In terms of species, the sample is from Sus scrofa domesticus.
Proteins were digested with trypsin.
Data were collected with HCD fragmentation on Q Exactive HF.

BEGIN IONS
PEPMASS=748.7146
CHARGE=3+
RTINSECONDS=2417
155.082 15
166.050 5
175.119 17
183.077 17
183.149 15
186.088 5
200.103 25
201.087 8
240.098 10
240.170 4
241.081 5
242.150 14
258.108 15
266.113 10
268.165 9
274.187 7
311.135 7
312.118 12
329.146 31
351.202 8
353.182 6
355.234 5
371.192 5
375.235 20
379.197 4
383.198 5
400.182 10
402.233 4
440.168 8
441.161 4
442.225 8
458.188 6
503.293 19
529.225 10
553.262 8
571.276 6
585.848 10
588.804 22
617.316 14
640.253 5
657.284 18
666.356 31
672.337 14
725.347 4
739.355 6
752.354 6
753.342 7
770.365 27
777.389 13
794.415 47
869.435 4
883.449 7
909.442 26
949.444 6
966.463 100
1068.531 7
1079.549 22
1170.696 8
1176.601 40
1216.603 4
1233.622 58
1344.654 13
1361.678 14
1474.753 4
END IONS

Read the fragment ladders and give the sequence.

Since the precursor at m/z 748.7146 has charge 3+, its neutral mass is 2243.122 Da.

y series read C-terminus first; origin at water plus a proton (19.018):
y1 175.119: +156.101 = R
y2 274.187: +99.068 = V
y3 375.235: +101.048 = T
y4 503.293: +128.058 = Q
y5 666.356: +163.063 = Y
y6 794.415: +128.059 = Q
y7 909.442: +115.027 = D
y8 966.463: +57.021 = G
y9 1079.549: +113.086 = L/I
y10 1176.601: +97.052 = P
y11 1233.622: +57.021 = G
y12 1361.678: +128.056 = Q
y13 1474.753: +113.075 = L/I
Last y ion to MH+: 769.38 = an unread stretch

b ladder, starting at 1.007 for a proton, read from the N-terminus:
b2 200.103: +199.096 = a gap that may be A + Q (this step gives no order)
b3 329.146: +129.043 = E
b4 400.182: +71.036 = A
b5 529.225: +129.043 = E
b6 657.284: +128.059 = Q
b7 770.365: +113.081 = L/I
b8 883.449: +113.084 = L/I
b10 1068.531: +185.082 = a gap that may be A + N, or G + Q (this step gives no order)

So far the sequence reads <gap 199.096>EAEQLLQGPLGDQYQTVR, with masses in place of the unread parts. Mass does not tell L from I, so L stands for either.

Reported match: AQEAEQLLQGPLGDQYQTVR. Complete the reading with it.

199.096 = AQ (calculated 199.096)
Peptide mass: 2243.118 Da (calculated).

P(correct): 0.99
Fragment annotation:
- 175.119: y1
- 274.187: y2
- 375.235: y3
- 503.293: y4
- 666.356: y5
- 794.415: y6
- 909.442: y7
- 966.463: y8
- 1079.549: y9
- 1176.601: y10
- 588.804: y10++
- 1233.622: y11
- 617.316: y11++
- 1361.678: y12
- 1474.753: y13
- 200.103: b2
- 329.146: b3
- 400.182: b4
- 529.225: b5
- 657.284: b6
- 770.365: b7
- 883.449: b8
- 1068.531: b10
- 777.389: y6-NH3
- 949.444: y8-NH3
- 1216.603: y11-NH3
- 1344.654: y12-NH3
- 672.337: y12-H2O++
- 183.077: b2-NH3
- 311.135: b3-H2O
- 312.118: b3-NH3
- 640.253: b6-NH3
- 752.354: b7-H2O
- 753.342: b7-NH3
- 155.082: int. GP
- 186.088: int. QG
- 201.087: int. EA
- 240.098: int. QE-H2O
- 242.150: int. QL
- 258.108: int. QE
- 268.165: int. GPL
- 353.182: int. EQL-H2O
- 355.234: int. QLL
- 371.192: int. EQL
- 458.188: int. QEAE